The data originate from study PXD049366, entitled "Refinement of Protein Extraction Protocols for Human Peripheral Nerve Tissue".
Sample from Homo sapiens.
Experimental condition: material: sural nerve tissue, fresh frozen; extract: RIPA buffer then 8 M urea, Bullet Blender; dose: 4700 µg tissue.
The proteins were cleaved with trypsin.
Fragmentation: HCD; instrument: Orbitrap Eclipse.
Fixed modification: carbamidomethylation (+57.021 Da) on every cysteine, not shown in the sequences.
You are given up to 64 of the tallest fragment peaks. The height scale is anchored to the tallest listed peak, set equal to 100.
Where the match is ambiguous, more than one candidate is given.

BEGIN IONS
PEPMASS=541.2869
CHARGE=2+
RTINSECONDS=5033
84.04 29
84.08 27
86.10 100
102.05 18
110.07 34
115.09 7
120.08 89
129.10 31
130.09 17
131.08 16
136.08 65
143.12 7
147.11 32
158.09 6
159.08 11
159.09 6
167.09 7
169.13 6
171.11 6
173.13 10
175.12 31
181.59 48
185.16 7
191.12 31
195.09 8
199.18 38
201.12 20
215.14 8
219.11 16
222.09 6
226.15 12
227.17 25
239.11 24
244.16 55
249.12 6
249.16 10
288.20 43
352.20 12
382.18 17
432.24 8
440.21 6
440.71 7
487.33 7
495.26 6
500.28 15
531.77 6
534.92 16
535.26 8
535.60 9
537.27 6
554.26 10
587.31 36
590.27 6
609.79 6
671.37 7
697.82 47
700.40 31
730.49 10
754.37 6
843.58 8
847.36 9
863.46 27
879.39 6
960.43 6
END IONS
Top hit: AFYLSPDIR
ID confidence: 99%
Molecular formula: C51H76N12O14
Theoretical neutral mass: 1080.5604 Da
Precursor mass error: -1.1 ppm
Cleavages seen: 6 of 8
Source protein: Collagen alpha-3(VI) chain (COL6A3, P12111)
Location: 2825-2833
Neutral mass: 1080.559 Da
Specificity: one end was not made by the enzyme
Order not fixed by the main ion series: A1-F2, P6-D7
Assigned peaks:
  86.10 imm L/I
  120.08 imm F
  136.08 imm Y
  158.09 y1-NH3
  173.13 int. LS-CO
  175.12 y1
  191.12 a2
  201.12 int. LS
  219.11 b2
  288.20 y2
  382.18 b3
  432.24 y7^2
  495.26 b4
  500.28 y4
  587.31 y5
  700.40 y6
  863.46 y7